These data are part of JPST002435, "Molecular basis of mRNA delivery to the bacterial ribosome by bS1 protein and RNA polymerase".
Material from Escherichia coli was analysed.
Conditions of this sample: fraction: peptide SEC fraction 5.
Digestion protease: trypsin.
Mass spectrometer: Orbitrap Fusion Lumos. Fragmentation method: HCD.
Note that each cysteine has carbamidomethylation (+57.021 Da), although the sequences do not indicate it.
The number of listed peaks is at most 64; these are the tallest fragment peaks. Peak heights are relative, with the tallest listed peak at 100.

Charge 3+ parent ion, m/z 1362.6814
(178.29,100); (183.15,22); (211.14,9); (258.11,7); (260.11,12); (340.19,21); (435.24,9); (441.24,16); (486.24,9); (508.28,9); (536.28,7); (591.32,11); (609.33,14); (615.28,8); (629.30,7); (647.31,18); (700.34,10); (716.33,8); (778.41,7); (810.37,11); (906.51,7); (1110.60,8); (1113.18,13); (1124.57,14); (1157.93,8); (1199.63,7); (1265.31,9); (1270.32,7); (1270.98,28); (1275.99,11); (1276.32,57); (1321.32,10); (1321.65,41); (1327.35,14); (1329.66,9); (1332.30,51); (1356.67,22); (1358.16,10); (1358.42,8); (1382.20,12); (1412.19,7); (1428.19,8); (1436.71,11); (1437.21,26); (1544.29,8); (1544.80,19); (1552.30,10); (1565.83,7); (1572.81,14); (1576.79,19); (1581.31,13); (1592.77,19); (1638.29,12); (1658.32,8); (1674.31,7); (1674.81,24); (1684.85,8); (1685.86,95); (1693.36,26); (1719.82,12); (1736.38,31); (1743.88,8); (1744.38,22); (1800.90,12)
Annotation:
906.51: y7
1110.60: y9
1382.20: y24(2+)
1544.29: y27(2+)
1572.81: y28(2+)
1685.86: y30(2+)
1736.38: y31(2+)
1800.90: y32(2+)
1276.32: y34(3+)
1329.66: y35(3+)
260.11: b2
486.24: b4
615.28: b5
716.33: b6
1356.67: precursor-H2O(3+)
441.24: internal-IETP
1544.80: y27(2+)+i
Proposed sequence: VCP(ox)IETPEGPNIGLINSLSVYAQTNEYGFLETPYRK
Probability: 40%